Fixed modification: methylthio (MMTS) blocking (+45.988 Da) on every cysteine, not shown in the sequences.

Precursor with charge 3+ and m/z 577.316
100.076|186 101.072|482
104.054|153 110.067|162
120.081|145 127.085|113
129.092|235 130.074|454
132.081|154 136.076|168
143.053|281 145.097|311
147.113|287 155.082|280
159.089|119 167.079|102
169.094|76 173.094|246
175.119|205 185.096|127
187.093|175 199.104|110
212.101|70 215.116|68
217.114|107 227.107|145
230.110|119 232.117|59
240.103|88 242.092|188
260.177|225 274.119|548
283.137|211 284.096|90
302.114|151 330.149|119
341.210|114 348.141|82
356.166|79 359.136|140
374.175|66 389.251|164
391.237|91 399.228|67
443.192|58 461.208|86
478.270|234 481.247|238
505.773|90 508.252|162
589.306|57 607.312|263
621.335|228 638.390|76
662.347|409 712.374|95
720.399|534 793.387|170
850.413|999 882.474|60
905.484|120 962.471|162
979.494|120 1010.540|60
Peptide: KRPSENLGQVLFGER
Confidence in the match: 0.90
Elemental formula: C75H124N24O23; Calculated mass: 1728.9271 Da; Share of listed intensity explained: 19%; Bond coverage: 7 of 14; Neutral mass: 1728.926 Da; Order not shown by the fragments: K1-N6, F12-E14
Assignments: 720.399 y6+; 101.072 imm Q; 621.335 y5+; 175.119 y1+; 508.252 y4+; 120.081 imm F; 905.484 y8+; 712.374 b6+; 505.773 b9++; 882.474 b8+; 1010.540 b9+
Another precursor seems to contribute: DWGMGTDTLR [z=2] - 302.114 b2+; 359.136 b3+; 389.251 y3+; 662.347 y6+; 793.387 y7+; 850.413 y8+

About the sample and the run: The sample originates from Gallus gallus. Sample details: strain: specific-pathogen-free White Leghorn; material: spleen; time: 4 days post-infection. For digestion, trypsin was used. The data come from Q Exactive.